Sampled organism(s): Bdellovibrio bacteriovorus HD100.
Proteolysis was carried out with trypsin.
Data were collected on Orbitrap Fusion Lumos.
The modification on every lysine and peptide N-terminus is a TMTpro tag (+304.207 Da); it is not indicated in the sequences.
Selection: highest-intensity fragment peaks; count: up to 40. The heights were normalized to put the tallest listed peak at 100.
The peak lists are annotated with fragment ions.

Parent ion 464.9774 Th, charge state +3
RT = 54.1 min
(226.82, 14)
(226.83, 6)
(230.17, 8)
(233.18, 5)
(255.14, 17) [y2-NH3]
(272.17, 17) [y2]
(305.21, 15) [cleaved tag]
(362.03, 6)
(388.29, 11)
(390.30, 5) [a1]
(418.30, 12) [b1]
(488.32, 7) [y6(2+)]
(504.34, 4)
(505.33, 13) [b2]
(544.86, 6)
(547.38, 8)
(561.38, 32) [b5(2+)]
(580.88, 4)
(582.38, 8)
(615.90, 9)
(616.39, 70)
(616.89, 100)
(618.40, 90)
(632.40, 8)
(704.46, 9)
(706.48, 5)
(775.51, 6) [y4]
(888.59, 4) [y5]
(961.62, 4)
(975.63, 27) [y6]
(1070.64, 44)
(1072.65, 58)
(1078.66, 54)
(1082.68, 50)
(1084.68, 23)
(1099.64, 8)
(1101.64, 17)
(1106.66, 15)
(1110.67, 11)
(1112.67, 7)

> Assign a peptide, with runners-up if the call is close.
ISLAKPR
Estimated probability: 0.99